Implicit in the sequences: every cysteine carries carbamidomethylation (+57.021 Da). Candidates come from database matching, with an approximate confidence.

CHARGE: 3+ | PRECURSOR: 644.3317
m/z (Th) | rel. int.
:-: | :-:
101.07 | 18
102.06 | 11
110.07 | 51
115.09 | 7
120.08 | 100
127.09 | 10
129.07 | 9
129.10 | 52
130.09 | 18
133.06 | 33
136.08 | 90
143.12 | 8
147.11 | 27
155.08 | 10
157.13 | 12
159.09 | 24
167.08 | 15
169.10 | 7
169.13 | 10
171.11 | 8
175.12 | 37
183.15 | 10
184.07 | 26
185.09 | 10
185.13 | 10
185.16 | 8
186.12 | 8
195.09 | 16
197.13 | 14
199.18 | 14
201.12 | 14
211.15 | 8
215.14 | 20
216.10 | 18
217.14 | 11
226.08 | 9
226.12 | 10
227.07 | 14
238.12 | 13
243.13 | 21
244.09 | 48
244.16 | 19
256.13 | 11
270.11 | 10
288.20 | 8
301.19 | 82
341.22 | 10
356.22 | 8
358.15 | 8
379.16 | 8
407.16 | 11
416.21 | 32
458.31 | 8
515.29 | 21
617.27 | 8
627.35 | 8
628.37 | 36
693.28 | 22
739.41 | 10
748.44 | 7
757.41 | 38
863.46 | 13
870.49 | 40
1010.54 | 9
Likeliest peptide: DQYSQAPSAILELVDGPK
Probability: 0.99
Alternative assignments: none
Mass error: +2.5 ppm; Backbone bonds with an ion: 11 of 17; Source protein: Large ribosomal subunit protein bL17m (mrpl8, Q1K8C8); Protein positions: 106-123; Taxon: Neurospora crassa; Neutral mass: 1929.973 Da
Peaks accounted for: 136.08 (imm Y); 301.19 (y3); 129.10 (y1-H2O); 244.09 (b2); 870.49 (y8); 757.41 (y7); 628.37 (y6); 416.21 (y4); 147.11 (y1); 693.28 (b6); 243.13 (int(LE)); 515.29 (y5); 215.14 (int(LE-CO)); 244.16 (y2); 216.10 (a2); 101.07 (imm Q); 130.09 (y1-NH3); 167.08 (int(PS-H2O)); 227.07 (b2-NH3); 238.12 (int(APS-H2O)); 157.13 (int(AI-CO)); 256.13 (int(APS)); 102.06 (imm E); 407.16 (b3); 185.13 (int(AI)); 185.09 (int(PS)); 127.09 (int(GP-CO)); 739.41 (y7-H2O); 155.08 (int(GP)); 226.08 (b2-H2O); 379.16 (a3); 169.10 (int(AP))

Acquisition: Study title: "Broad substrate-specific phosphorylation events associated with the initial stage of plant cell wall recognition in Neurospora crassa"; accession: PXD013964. The sample comes from Neurospora crassa. Peptides were generated by digestion with trypsin. Instrument = Q Exactive.